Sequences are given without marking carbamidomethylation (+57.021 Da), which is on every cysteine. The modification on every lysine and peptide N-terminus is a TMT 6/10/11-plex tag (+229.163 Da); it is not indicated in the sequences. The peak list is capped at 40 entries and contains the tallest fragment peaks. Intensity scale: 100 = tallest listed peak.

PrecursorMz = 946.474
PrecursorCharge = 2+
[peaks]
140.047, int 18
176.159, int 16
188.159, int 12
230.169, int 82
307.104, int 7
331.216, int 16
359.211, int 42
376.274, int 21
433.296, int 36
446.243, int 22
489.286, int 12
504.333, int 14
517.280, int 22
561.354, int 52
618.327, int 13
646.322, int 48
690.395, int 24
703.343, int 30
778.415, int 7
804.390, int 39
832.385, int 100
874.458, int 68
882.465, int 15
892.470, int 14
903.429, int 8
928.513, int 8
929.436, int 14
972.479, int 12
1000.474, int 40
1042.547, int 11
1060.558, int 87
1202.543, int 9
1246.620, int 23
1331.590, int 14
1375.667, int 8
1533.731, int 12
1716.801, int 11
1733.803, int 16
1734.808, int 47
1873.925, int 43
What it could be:
- ESAEGEPAW[Oxidation]EGAGK (probable)
Molecular formula: C76[13C]8H128N18[15N]2O29 | Backbone bonds with an ion: 13 of 13 | Residues the ladder does not order: none
Interpreted peaks: 376.274 -> y1 | 433.296 -> y2 | 504.333 -> y3 | 561.354 -> y4 | 690.395 -> y5 | 892.470 -> y6 | 1060.558 -> y8 | 1246.620 -> y10 | 1375.667 -> y11 | 1533.731 -> y13 | 359.211 -> b1 | 446.243 -> b2 | 517.280 -> b3 | 646.322 -> b4 | 703.343 -> b5 | 832.385 -> b6 | 929.436 -> b7 | 1000.474 -> b8 | 1202.543 -> b9 | 1331.590 -> b10 | 874.458 -> y6-H2O | 1042.547 -> y8-H2O | 331.216 -> a1 | 489.286 -> a3 | 618.327 -> a4 | 804.390 -> a6 | 972.479 -> a8 | 230.169 -> tag ion

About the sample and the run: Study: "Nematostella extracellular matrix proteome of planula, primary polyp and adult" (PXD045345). Derived from Nematostella vectensis. The sample: material: decellularized mesoglea (extracellular matrix). Proteins were cut into peptides with trypsin. Data acquired on Q Exactive.